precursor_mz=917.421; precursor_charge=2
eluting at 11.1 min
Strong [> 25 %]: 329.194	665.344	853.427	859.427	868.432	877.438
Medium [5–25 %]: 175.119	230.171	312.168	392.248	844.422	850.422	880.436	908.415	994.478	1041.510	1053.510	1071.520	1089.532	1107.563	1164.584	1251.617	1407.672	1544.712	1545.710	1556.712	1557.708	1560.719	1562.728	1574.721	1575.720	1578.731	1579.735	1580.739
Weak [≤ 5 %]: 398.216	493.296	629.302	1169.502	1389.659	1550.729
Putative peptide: [+304.2071]-STGDSQNLGSSS[+79.9663]PGR (prob. 0.98)
Share of listed intensity explained: 48%
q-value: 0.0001
Source protein: Growth arrest-specific protein 7 (Gas7, Q60780)
Protein positions: 97-111
Organism: Mus musculus
Measured neutral mass: 1832.827 Da
Ions assigned:
175.119,y1
329.194,y3
1169.502,y11
392.248,b1
493.296,b2
665.344,b4
880.436,b6
994.478,b7
1107.563,b8
1164.584,b9
1251.617,b10
312.168,y3-NH3
398.216,y4-H3PO4
629.302,y7-H3PO4
1071.520,y11-H3PO4
1407.672,b12-H3PO4
868.432,parent-H3PO4 2+
908.415,parent-H2O 2+

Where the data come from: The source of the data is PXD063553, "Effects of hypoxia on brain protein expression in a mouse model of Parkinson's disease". Species of origin: Mus musculus. Sample conditions: strain: C57BL/6J; material: substantia nigra; extract: phosphopeptide enrichment (Fe-NTA); method: TMTpro multiplex, Orbitrap LC-MS/MS; mixed conditions: alpha-synuclein monomer or preformed fibril injection, normoxia (21% oxygen) or hypoxia (11% oxygen). The peptides come from proteins digested with trypsin. Fragment ions were generated by HCD.